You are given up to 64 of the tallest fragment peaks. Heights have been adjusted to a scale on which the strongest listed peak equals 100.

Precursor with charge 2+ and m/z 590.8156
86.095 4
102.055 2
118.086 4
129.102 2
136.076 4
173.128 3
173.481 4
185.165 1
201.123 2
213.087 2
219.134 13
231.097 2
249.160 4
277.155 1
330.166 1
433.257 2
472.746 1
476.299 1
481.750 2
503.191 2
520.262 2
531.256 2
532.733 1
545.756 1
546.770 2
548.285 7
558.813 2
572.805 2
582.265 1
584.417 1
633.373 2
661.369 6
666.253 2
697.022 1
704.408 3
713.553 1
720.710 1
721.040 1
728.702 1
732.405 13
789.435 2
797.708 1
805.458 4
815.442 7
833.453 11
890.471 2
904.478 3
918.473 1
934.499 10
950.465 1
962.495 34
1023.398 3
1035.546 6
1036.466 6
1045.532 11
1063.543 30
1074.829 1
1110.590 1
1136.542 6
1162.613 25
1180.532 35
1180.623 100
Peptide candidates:
1. YIRDIATETV (prob. 99%)
Mods: none; Elemental formula: C52H85N13O18; Theoretical neutral mass: 1179.6136 Da; Precursor error: +2.6 ppm; Share of listed intensity explained: 71%; Backbone bonds with an ion: 8 of 9; Taxon: Homo sapiens
Assigned peaks: p (1180.623), b8 (962.495), b9 (1063.543), b6 (732.405), y2 (219.134), b7 (833.453), b9-H2O (1045.532), a8 (934.499), b4 (548.285), b7-H2O (815.442), a9 (1035.546), b5 (661.369), a7 (805.458), immonium Y (136.076), immonium L/I (86.095), a2 (249.160), y1 (118.086), a6 (704.408), y8 (904.478), y2-H2O (201.123), b4-NH3 (531.256), immonium E (102.055), a5 (633.373), b8++ (481.750), b3 (433.257), y5 (520.262), b2 (277.155), y3-H2O (330.166), b8-H2O++ (472.746)

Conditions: This one is from Homo sapiens. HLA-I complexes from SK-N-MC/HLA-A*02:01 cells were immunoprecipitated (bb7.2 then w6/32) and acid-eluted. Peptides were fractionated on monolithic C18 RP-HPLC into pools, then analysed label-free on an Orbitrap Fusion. The workflow contained no protease digestion step. Instrument of acquisition: Orbitrap Fusion.